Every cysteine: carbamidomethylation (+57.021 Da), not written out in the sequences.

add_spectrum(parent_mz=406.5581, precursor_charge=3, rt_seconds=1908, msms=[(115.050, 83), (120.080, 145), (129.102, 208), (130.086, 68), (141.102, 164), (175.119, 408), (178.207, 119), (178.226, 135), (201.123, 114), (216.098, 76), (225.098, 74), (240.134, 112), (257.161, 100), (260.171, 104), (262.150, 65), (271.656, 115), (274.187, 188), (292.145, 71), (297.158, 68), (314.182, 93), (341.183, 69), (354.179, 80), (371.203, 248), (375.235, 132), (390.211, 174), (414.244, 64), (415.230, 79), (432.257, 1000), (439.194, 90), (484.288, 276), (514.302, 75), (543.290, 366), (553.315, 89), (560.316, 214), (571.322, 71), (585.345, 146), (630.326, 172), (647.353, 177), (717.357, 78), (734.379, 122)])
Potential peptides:
1) K(+114.04)QLSSQGTVR (prob. 99%)
Modifications: a diglycine remnant of ubiquitin on K1
Elemental formula: C49H88N18O18
Calculated mass: 1216.6524 Da
Error: +0.1 ppm
Backbone bonds with an ion: 8 of 9
Protein's organism: Homo sapiens
Residues whose order the peaks leave open: K1-Q2
Peak assignments: y1 175.119, internal-LS 201.123, internal-SQ 216.098, y2-NH3 257.161, y5-H2O^2 271.656, y2 274.187, b2-NH3 354.179, b2 371.203, y3 375.235, y4-H2O 414.244, y4-NH3 415.230, y4 432.257, b3 484.288, y5-NH3 543.290, b4-H2O 553.315, y5 560.316, b4 571.322, y6-NH3 630.326, y6 647.353, y7-NH3 717.357, y7 734.379

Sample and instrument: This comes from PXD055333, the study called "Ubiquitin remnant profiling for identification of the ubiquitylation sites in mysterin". The biological material was derived from Homo sapiens. Conditions of this sample: strain: HEK293T; material: cells; genotype: mysterin RING finger mutant (H4014N) overexpression; extract: K-ε-GG ubiquitin remnant peptide enrichment. The enzyme used for digestion was trypsin. The measurements used Orbitrap Fusion Lumos as the mass spectrometer and HCD for fragmentation.